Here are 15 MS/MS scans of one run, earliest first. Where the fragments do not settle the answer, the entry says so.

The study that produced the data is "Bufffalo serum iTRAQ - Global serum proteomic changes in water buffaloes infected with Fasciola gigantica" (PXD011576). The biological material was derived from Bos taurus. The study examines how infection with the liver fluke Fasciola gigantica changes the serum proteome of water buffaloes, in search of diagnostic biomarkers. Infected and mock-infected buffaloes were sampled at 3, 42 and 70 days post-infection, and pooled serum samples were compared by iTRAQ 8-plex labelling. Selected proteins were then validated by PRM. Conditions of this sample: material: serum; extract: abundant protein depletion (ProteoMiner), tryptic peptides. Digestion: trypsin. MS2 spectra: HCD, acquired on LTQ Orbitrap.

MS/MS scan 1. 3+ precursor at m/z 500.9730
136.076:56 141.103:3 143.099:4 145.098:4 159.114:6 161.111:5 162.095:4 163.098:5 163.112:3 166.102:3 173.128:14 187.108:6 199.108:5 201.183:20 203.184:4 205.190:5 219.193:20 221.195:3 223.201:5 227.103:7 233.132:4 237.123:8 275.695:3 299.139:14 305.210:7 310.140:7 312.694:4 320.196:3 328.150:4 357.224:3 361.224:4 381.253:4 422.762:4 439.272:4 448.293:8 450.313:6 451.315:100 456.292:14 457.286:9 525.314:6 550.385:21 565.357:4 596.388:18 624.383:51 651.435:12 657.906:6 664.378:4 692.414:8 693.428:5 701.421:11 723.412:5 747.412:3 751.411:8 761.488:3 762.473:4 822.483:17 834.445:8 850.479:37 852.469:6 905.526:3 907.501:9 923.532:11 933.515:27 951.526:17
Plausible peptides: unknown

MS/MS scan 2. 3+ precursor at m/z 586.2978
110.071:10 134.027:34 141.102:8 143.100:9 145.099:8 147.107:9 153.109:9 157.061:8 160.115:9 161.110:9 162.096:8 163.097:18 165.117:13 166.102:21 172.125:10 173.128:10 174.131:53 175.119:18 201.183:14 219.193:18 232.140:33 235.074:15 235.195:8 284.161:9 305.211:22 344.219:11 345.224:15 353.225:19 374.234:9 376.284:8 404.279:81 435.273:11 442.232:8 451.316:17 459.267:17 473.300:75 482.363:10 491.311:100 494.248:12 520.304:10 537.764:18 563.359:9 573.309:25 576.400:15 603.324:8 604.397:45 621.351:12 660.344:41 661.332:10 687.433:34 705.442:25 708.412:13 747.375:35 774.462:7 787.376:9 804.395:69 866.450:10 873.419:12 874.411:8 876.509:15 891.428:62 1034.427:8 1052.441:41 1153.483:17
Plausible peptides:
* [+304.2054]-VSITC[+58.0055]SGSSNNIGR, 90%
Fragment annotation:
110.071 10 ?
134.027 34 ?
141.102 8 ?
143.100 9 ?
145.099 8 ?
147.107 9 ?
153.109 9 ?
157.061 8 ?
160.115 9 ?
161.110 9 ?
162.096 8 ?
163.097 18 ?
165.117 13 ?
166.102 21 ?
172.125 10 ?
173.128 10 ?
174.131 53 ?
175.119 18 y1
201.183 14 ?
219.193 18 ?
232.140 33 y2
235.074 15 ?
235.195 8 ?
284.161 9 ?
305.211 22 tag ion
344.219 11 ?
345.224 15 y3
353.225 19 ?
374.234 9 ?
376.284 8 a1
404.279 81 b1
435.273 11 ?
442.232 8 ?
451.316 17 ?
459.267 17 y4
473.300 75 b2-H2O
482.363 10 ?
491.311 100 b2
494.248 12 ?
520.304 10 ?
537.764 18 ?
563.359 9 ?
573.309 25 y5
576.400 15 a3
603.324 8 ?
604.397 45 b3
621.351 12 ?
660.344 41 y6
661.332 10 ?
687.433 34 b4-H2O
705.442 25 b4
708.412 13 ?
747.375 35 y7
774.462 7 ?
787.376 9 y8-NH3
804.395 69 y8
866.450 10 ?
873.419 12 y9-H2O
874.411 8 ?
876.509 15 ?
891.428 62 y9
1034.427 8 y10-H2O
1052.441 41 y10
1153.483 17 y11

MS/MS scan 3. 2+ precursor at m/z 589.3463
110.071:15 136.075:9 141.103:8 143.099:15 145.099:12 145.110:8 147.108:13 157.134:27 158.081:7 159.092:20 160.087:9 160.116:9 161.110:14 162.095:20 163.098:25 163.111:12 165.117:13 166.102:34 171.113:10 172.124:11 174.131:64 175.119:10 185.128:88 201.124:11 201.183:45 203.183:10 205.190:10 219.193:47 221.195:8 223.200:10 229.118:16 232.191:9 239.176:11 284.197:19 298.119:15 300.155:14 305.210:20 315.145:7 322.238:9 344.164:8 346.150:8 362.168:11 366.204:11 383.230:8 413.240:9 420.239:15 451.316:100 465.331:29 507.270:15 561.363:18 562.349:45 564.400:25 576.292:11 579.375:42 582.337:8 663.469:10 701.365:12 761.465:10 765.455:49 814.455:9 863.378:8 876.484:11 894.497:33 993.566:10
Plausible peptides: not identified

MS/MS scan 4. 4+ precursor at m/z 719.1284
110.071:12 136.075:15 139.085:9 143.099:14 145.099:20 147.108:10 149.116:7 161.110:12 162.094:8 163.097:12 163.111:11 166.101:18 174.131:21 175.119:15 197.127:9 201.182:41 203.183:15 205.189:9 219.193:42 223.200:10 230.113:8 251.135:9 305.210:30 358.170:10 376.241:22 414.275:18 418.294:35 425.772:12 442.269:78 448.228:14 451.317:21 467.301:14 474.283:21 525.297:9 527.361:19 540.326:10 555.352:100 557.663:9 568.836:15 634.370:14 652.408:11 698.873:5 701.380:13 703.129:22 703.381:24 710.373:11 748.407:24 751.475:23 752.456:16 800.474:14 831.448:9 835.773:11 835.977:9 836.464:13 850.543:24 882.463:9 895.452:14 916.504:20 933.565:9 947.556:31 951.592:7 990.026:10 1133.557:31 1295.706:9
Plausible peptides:
* [+304.2054]-ITDNM[+15.9949]FC[+58.0055]AGYK[+304.2054]PGEGK[+304.2054]R, 90%
Fragment annotation:
110.071 12 ?
136.075 15 Y immonium
139.085 9 ?
143.099 14 ?
145.099 20 ?
147.108 10 ?
149.116 7 ?
161.110 12 ?
162.094 8 ?
163.097 12 ?
163.111 11 ?
166.101 18 ?
174.131 21 ?
175.119 15 y1
197.127 9 ?
201.182 41 ?
203.183 15 ?
205.189 9 ?
219.193 42 ?
223.200 10 ?
230.113 8 ?
251.135 9 ?
305.210 30 tag ion
358.170 10 ?
376.241 22 ?
414.275 18 ?
418.294 35 b1
425.772 12 ?
442.269 78 ?
448.228 14 ?
451.317 21 ?
467.301 14 ?
474.283 21 y6²⁺
525.297 9 ?
527.361 19 ?
540.326 10 ?
555.352 100 ?
557.663 9 y10³⁺
568.836 15 ?
634.370 14 b3
652.408 11 ?
698.873 5 ?
701.380 13 ?
703.129 22 p-CH4SO⁴⁺
703.381 24 p-CH4SO⁴⁺ isotope
710.373 11 ?
748.407 24 b4
751.475 23 ?
752.456 16 ?
800.474 14 y9²⁺
831.448 9 b5-CH4SO
835.773 11 ?
835.977 9 ?
836.464 13 ?
850.543 24 ?
882.463 9 ?
895.452 14 b5
916.504 20 y11²⁺
933.565 9 ?
947.556 31 y6
951.592 7 ?
990.026 10 y12²⁺
1133.557 31 ?
1295.706 9 ?

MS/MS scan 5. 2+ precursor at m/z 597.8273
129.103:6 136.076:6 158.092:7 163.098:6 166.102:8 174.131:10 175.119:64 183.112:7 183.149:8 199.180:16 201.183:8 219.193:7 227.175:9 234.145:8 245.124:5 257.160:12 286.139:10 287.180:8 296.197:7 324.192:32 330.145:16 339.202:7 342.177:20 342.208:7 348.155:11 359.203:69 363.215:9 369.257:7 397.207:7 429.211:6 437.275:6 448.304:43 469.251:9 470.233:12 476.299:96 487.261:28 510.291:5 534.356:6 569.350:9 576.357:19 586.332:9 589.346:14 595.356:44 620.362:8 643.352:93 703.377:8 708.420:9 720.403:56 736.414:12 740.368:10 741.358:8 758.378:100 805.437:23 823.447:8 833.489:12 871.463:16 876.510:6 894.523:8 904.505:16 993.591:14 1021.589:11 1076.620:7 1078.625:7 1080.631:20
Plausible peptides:
* (ac)-APLLPSPSNTR, 45%
* (ac)-APLLPSSPNTR, 10%
Two adjacent residues could be the other way round.
Fragment annotation, assuming the first:
129.103 6 ?
136.076 6 ?
158.092 7 y1-NH3
163.098 6 ?
166.102 8 ?
174.131 10 ?
175.119 64 y1
183.112 7 a2
183.149 8 ?
199.180 16 ?
201.183 8 ?
219.193 7 ?
227.175 9 ?
234.145 8 ?
245.124 5 ?
257.160 12 ?
286.139 10 ?
287.180 8 ?
296.197 7 a3
324.192 32 b3
330.145 16 ?
339.202 7 ?
342.177 20 ?
342.208 7 ?
348.155 11 ?
359.203 69 ?
363.215 9 ?
369.257 7 ?
397.207 7 ?
429.211 6 ?
437.275 6 b4
448.304 43 ?
469.251 9 ?
470.233 12 ?
476.299 96 ?
487.261 28 ?
510.291 5 ?
534.356 6 ?
569.350 9 ?
576.357 19 ?
586.332 9 ?
589.346 14 ?
595.356 44 ?
620.362 8 ?
643.352 93 ?
703.377 8 ?
708.420 9 ?
720.403 56 ?
736.414 12 ?
740.368 10 y7-H2O
741.358 8 y7-NH3
758.378 100 y7
805.437 23 ?
823.447 8 ?
833.489 12 ?
871.463 16 y8
876.510 6 ?
894.523 8 ?
904.505 16 ?
993.591 14 ?
1021.589 11 ?
1076.620 7 ?
1078.625 7 ?
1080.631 20 ?

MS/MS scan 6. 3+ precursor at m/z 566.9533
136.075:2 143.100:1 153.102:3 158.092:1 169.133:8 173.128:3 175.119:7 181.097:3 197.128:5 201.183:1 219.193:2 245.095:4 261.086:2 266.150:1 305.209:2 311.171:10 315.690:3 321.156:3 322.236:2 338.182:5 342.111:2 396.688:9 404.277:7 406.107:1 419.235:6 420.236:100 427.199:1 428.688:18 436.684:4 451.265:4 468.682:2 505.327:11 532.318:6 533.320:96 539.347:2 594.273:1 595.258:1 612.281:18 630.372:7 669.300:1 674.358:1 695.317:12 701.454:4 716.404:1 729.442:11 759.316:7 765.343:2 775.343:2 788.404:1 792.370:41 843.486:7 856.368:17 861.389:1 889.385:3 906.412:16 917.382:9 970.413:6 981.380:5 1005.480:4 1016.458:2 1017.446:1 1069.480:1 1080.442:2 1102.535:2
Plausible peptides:
* [+304.2054]-DIPVNPM[+15.9949]C[+58.0055]IYR, 90%
Fragment annotation:
136.075 2 Y immonium
143.100 1 ?
153.102 3 ?
158.092 1 y1-NH3
169.133 8 int PV-CO
173.128 3 ?
175.119 7 y1
181.097 3 ?
197.128 5 int PV
201.183 1 ?
219.193 2 ?
245.095 4 int PM[+15.9949]
261.086 2 ?
266.150 1 ?
305.209 2 ?
311.171 10 int PVN
315.690 3 ?
321.156 3 y2-NH3
322.236 2 ?
338.182 5 y2
342.111 2 ?
396.688 9 y6-CH4SO²⁺
404.277 7 ?
406.107 1 int PM[+15.9949]C[+58.0055]
419.235 6 ?
420.236 100 b1
427.199 1 ?
428.688 18 y6²⁺
436.684 4 ?
451.265 4 y3
468.682 2 ?
505.327 11 a2
532.318 6 ?
533.320 96 b2
539.347 2 ?
594.273 1 y4-H2O
595.258 1 y4-NH3
612.281 18 y4
630.372 7 b3
669.300 1 ?
674.358 1 ?
695.317 12 y5-CH4SO
701.454 4 a4
716.404 1 ?
729.442 11 b4
759.316 7 y5
765.343 2 ?
775.343 2 ?
788.404 1 ?
792.370 41 y6-CH4SO
843.486 7 b5
856.368 17 y6
861.389 1 ?
889.385 3 ?
906.412 16 y7-CH4SO
917.382 9 ?
970.413 6 y7
981.380 5 ?
1005.480 4 y8-CH4SO
1016.458 2 ?
1017.446 1 ?
1069.480 1 y8
1080.442 2 ?
1102.535 2 y9-CH4SO

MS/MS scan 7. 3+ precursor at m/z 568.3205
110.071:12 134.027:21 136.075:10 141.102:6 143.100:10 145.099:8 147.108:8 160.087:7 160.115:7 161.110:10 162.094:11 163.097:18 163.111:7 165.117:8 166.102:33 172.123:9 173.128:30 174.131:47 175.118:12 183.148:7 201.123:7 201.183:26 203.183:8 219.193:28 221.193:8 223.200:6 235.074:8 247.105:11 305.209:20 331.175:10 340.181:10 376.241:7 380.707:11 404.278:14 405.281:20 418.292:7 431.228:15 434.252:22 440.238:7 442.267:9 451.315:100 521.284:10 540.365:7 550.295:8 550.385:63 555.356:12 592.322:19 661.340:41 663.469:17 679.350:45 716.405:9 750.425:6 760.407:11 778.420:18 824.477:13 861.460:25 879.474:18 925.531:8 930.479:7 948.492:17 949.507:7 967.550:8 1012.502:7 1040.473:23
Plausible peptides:
* [+304.2054]-ESASVTC[+58.0055]LVK[+304.2054], 90%
Fragment annotation:
110.071 12 ?
134.027 21 ?
136.075 10 ?
141.102 6 ?
143.100 10 ?
145.099 8 ?
147.108 8 ?
160.087 7 ?
160.115 7 ?
161.110 10 ?
162.094 11 ?
163.097 18 ?
163.111 7 ?
165.117 8 ?
166.102 33 ?
172.123 9 ?
173.128 30 int VT-CO
174.131 47 ?
175.118 12 ?
183.148 7 ?
201.123 7 int VT
201.183 26 ?
203.183 8 ?
219.193 28 ?
221.193 8 ?
223.200 6 ?
235.074 8 ?
247.105 11 ?
305.209 20 tag ion
331.175 10 ?
340.181 10 ?
376.241 7 ?
380.707 11 ?
404.278 14 ?
405.281 20 ?
418.292 7 ?
431.228 15 ?
434.252 22 b1
440.238 7 ?
442.267 9 ?
451.315 100 y1
521.284 10 b2
540.365 7 ?
550.295 8 ?
550.385 63 y2
555.356 12 ?
592.322 19 b3
661.340 41 b4-H2O
663.469 17 y3
679.350 45 b4
716.405 9 ?
750.425 6 a5
760.407 11 b5-H2O
778.420 18 b5
824.477 13 y4
861.460 25 b6-H2O
879.474 18 b6
925.531 8 y5
930.479 7 ?
948.492 17 ?
949.507 7 ?
967.550 8 ?
1012.502 7 ?
1040.473 23 b7

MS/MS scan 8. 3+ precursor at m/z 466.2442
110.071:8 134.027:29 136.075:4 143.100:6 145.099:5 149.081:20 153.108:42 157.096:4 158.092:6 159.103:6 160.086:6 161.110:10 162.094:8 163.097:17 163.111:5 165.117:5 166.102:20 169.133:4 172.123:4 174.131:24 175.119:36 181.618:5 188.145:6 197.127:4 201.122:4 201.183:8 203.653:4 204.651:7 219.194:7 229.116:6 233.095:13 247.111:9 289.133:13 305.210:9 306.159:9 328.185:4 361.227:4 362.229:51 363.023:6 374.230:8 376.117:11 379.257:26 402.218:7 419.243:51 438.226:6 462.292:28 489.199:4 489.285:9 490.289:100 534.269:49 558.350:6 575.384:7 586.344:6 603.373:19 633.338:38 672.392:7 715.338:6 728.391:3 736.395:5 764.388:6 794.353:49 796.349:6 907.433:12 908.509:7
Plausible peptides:
* [+304.2054]-GQLC[+58.0055]VDLMR, 90%
Fragment annotation:
110.071 8 ?
134.027 29 ?
136.075 4 ?
143.100 6 ?
145.099 5 ?
149.081 20 ?
153.108 42 ?
157.096 4 ?
158.092 6 y1-NH3
159.103 6 ?
160.086 6 ?
161.110 10 ?
162.094 8 ?
163.097 17 ?
163.111 5 ?
165.117 5 ?
166.102 20 ?
169.133 4 ?
172.123 4 ?
174.131 24 ?
175.119 36 y1
181.618 5 ?
188.145 6 ?
197.127 4 ?
201.122 4 int DL-CO
201.183 8 ?
203.653 4 ?
204.651 7 ?
219.194 7 ?
229.116 6 int DL
233.095 13 ?
247.111 9 ?
289.133 13 y2-NH3
305.210 9 tag ion
306.159 9 y2
328.185 4 int VDL
361.227 4 ?
362.229 51 b1
363.023 6 ?
374.230 8 ?
376.117 11 int C[+58.0055]VD
379.257 26 ?
402.218 7 y3-NH3
419.243 51 y3
438.226 6 ?
462.292 28 a2
489.199 4 int LC[+58.0055]VD
489.285 9 ?
490.289 100 b2
534.269 49 y4
558.350 6 ?
575.384 7 a3
586.344 6 b3-NH3
603.373 19 b3
633.338 38 y5
672.392 7 ?
715.338 6 ?
728.391 3 ?
736.395 5 a4
764.388 6 b4
794.353 49 y6
796.349 6 ?
907.433 12 y7
908.509 7 ?

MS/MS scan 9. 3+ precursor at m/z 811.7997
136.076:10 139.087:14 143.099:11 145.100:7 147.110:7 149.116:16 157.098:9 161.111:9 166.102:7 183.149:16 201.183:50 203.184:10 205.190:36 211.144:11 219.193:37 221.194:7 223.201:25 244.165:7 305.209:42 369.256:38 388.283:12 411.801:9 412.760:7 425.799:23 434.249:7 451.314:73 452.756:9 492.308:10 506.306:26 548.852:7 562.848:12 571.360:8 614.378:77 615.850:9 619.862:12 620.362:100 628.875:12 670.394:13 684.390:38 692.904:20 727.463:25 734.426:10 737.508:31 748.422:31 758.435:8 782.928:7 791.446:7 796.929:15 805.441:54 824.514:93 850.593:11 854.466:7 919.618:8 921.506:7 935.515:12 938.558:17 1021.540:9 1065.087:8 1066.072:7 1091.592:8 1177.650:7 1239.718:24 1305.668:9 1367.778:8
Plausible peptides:
* [+304.2054]-K[+304.2054]IC[+58.0055]LDQQNPLYK[+304.2054], 90%
Fragment annotation:
136.076 10 Y immonium
139.087 14 ?
143.099 11 ?
145.100 7 ?
147.110 7 ?
149.116 16 ?
157.098 9 ?
161.111 9 ?
166.102 7 ?
183.149 16 int PL-CO
201.183 50 ?
203.184 10 ?
205.190 36 ?
211.144 11 int PL
219.193 37 ?
221.194 7 ?
223.201 25 ?
244.165 7 ?
305.209 42 tag ion
369.256 38 b1²⁺
388.283 12 ?
411.801 9 ?
412.760 7 y4²⁺
425.799 23 b2²⁺
434.249 7 ?
451.314 73 y1
452.756 9 ?
492.308 10 ?
506.306 26 b3²⁺
548.852 7 ?
562.848 12 b4²⁺
571.360 8 ?
614.378 77 y2
615.850 9 ?
619.862 12 ?
620.362 100 b5²⁺
628.875 12 ?
670.394 13 ?
684.390 38 b6²⁺
692.904 20 ?
727.463 25 y3
734.426 10 ?
737.508 31 b1
748.422 31 b7²⁺
758.435 8 ?
782.928 7 ?
791.446 7 ?
796.929 15 b8-NH3²⁺
805.441 54 b8²⁺
824.514 93 y4
850.593 11 b2
854.466 7 ?
919.618 8 ?
921.506 7 ?
935.515 12 ?
938.558 17 y5
1021.540 9 ?
1065.087 8 ?
1066.072 7 ?
1091.592 8 ?
1177.650 7 y7-NH3
1239.718 24 b5
1305.668 9 ?
1367.778 8 b6

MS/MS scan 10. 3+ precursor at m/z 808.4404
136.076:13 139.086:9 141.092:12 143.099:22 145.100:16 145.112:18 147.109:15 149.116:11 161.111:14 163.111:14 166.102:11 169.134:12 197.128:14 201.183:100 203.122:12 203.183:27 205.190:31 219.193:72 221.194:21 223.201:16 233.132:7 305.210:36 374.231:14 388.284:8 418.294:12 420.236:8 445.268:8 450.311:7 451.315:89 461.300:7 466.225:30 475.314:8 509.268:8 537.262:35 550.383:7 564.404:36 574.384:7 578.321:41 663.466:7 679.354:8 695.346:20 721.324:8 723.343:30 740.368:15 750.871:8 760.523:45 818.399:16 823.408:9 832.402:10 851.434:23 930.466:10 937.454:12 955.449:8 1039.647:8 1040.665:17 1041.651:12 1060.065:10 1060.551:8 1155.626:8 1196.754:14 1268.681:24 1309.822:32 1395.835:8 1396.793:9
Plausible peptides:
* [+304.2054]-C[+58.0055]AWK[+304.2054]PC[+58.0055]SYPVIK[+304.2054], 90%
Fragment annotation:
136.076 13 Y immonium
139.086 9 ?
141.092 12 ?
143.099 22 ?
145.100 16 ?
145.112 18 ?
147.109 15 ?
149.116 11 ?
161.111 14 ?
163.111 14 ?
166.102 11 ?
169.134 12 ?
197.128 14 ?
201.183 100 ?
203.122 12 ?
203.183 27 ?
205.190 31 ?
219.193 72 ?
221.194 21 ?
223.201 16 ?
233.132 7 ?
305.210 36 tag ion
374.231 14 ?
388.284 8 ?
418.294 12 ?
420.236 8 ?
445.268 8 ?
450.311 7 ?
451.315 89 y1
461.300 7 ?
466.225 30 b1
475.314 8 ?
509.268 8 a2
537.262 35 b2
550.383 7 ?
564.404 36 y2
574.384 7 ?
578.321 41 b4²⁺
663.466 7 y3
679.354 8 ?
695.346 20 a3
721.324 8 ?
723.343 30 b3
740.368 15 ?
750.871 8 b7²⁺
760.523 45 y4
818.399 16 ?
823.408 9 ?
832.402 10 b8²⁺
851.434 23 ?
930.466 10 b10²⁺
937.454 12 ?
955.449 8 ?
1039.647 8 ?
1040.665 17 ?
1041.651 12 ?
1060.065 10 ?
1060.551 8 ?
1155.626 8 b4
1196.754 14 ?
1268.681 24 y8
1309.822 32 ?
1395.835 8 ?
1396.793 9 ?

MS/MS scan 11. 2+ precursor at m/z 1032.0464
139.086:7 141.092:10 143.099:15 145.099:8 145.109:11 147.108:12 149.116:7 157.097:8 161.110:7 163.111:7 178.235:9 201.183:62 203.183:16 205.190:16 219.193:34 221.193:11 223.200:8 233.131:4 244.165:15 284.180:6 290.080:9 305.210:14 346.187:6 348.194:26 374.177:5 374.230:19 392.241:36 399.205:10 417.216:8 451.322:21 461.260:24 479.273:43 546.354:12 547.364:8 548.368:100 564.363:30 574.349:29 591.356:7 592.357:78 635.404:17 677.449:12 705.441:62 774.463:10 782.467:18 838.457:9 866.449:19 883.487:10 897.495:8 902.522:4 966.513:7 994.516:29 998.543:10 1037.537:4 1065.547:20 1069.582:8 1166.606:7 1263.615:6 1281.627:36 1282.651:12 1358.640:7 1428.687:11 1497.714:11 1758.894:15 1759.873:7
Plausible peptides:
* [+304.2054]-SSLIC[+58.0055]QATDFSPK[+304.2054], 90%
Fragment annotation:
139.086 7 ?
141.092 10 ?
143.099 15 ?
145.099 8 ?
145.109 11 ?
147.108 12 ?
149.116 7 ?
157.097 8 ?
161.110 7 ?
163.111 7 ?
178.235 9 ?
201.183 62 ?
203.183 16 ?
205.190 16 ?
219.193 34 ?
221.193 11 ?
223.200 8 ?
233.131 4 ?
244.165 15 ?
284.180 6 ?
290.080 9 int C[+58.0055]Q
305.210 14 tag ion
346.187 6 ?
348.194 26 ?
374.177 5 ?
374.230 19 ?
392.241 36 b1
399.205 10 ?
417.216 8 ?
451.322 21 y1
461.260 24 b2-H2O
479.273 43 b2
546.354 12 ?
547.364 8 ?
548.368 100 y2
564.363 30 a3
574.349 29 b3-H2O
591.356 7 ?
592.357 78 b3
635.404 17 y3
677.449 12 a4
705.441 62 b4
774.463 10 ?
782.467 18 y4
838.457 9 a5
866.449 19 b5
883.487 10 ?
897.495 8 y5
902.522 4 ?
966.513 7 a6
994.516 29 b6
998.543 10 y6
1037.537 4 ?
1065.547 20 b7
1069.582 8 y7
1166.606 7 b8
1263.615 6 b9-H2O
1281.627 36 b9
1282.651 12 ?
1358.640 7 y9
1428.687 11 b10
1497.714 11 b11-H2O
1758.894 15 ?
1759.873 7 ?

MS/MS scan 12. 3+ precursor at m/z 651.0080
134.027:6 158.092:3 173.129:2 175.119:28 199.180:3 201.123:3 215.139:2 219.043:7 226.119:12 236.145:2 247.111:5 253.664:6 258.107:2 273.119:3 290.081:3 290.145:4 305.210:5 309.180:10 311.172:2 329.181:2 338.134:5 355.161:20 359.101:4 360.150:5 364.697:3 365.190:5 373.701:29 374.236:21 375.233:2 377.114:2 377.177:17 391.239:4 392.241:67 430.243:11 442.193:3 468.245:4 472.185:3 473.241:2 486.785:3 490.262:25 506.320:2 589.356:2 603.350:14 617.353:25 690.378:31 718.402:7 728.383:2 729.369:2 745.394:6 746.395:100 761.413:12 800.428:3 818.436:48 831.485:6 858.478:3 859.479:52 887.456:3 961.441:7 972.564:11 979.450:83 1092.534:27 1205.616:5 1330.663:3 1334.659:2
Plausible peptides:
* [+304.2054]-SPQELLC[+58.0055]GASLISDR, 90%
Fragment annotation:
134.027 6 ?
158.092 3 y1-NH3
173.129 2 int SL-CO
175.119 28 y1
199.180 3 ?
201.123 3 int SL
215.139 2 ?
219.043 7 int C[+58.0055]G
226.119 12 int PQ
236.145 2 ?
247.111 5 ?
253.664 6 ?
258.107 2 int QE
273.119 3 y2-NH3
290.081 3 int C[+58.0055]GA
290.145 4 y2
305.210 5 tag ion
309.180 10 ?
311.172 2 ?
329.181 2 int GASL
338.134 5 ?
355.161 20 int PQE
359.101 4 ?
360.150 5 y3-NH3
364.697 3 ?
365.190 5 ?
373.701 29 ?
374.236 21 ?
375.233 2 ?
377.114 2 int C[+58.0055]GAS
377.177 17 y3
391.239 4 ?
392.241 67 b1
430.243 11 ?
442.193 3 ?
468.245 4 int PQEL
472.185 3 ?
473.241 2 ?
486.785 3 ?
490.262 25 y4
506.320 2 ?
589.356 2 a3
603.350 14 y5
617.353 25 b3
690.378 31 y6
718.402 7 a4
728.383 2 b4-H2O
729.369 2 b4-NH3
745.394 6 ?
746.395 100 b4
761.413 12 y7
800.428 3 y8-H2O
818.436 48 y8
831.485 6 a5
858.478 3 ?
859.479 52 b5
887.456 3 ?
961.441 7 y9-H2O
972.564 11 b6
979.450 83 y9
1092.534 27 y10
1205.616 5 y11
1330.663 3 b10-H2O
1334.659 2 y12

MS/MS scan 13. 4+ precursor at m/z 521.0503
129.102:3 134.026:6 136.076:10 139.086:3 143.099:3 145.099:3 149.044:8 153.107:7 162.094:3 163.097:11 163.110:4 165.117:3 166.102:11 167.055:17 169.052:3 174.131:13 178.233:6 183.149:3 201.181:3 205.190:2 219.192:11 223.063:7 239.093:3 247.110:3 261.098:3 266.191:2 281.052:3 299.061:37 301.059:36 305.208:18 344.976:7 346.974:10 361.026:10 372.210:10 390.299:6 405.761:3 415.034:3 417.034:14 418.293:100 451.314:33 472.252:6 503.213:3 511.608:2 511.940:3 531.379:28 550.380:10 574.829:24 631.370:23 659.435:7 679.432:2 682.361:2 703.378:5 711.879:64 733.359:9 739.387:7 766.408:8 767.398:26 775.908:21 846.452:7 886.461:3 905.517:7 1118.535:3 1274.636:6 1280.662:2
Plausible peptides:
* [+304.2054]-LLQC[+58.0055]LSRPEEVK[+304.2054], 90%
Fragment annotation:
129.102 3 ?
134.026 6 ?
136.076 10 ?
139.086 3 ?
143.099 3 ?
145.099 3 ?
149.044 8 ?
153.107 7 ?
162.094 3 ?
163.097 11 ?
163.110 4 ?
165.117 3 ?
166.102 11 ?
167.055 17 ?
169.052 3 ?
174.131 13 ?
178.233 6 ?
183.149 3 ?
201.181 3 ?
205.190 2 ?
219.192 11 ?
223.063 7 ?
239.093 3 ?
247.110 3 ?
261.098 3 ?
266.191 2 ?
281.052 3 ?
299.061 37 ?
301.059 36 ?
305.208 18 tag ion
344.976 7 ?
346.974 10 ?
361.026 10 ?
372.210 10 ?
390.299 6 a1
405.761 3 ?
415.034 3 ?
417.034 14 ?
418.293 100 b1
451.314 33 y1
472.252 6 ?
503.213 3 ?
511.608 2 ?
511.940 3 ?
531.379 28 b2
550.380 10 y2
574.829 24 y7²⁺
631.370 23 y8²⁺
659.435 7 b3
679.432 2 y3
682.361 2 ?
703.378 5 ?
711.879 64 y9²⁺
733.359 9 ?
739.387 7 ?
766.408 8 b10²⁺
767.398 26 y10-NH3²⁺
775.908 21 y10²⁺
846.452 7 ?
886.461 3 ?
905.517 7 y5
1118.535 3 ?
1274.636 6 ?
1280.662 2 ?

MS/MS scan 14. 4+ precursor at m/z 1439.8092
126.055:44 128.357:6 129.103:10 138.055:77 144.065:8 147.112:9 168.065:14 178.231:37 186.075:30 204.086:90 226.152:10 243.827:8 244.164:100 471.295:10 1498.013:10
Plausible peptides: unidentified

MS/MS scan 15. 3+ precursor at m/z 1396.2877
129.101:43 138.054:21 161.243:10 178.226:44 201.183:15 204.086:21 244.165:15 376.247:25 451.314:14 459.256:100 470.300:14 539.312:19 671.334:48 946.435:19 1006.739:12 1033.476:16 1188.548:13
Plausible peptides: none found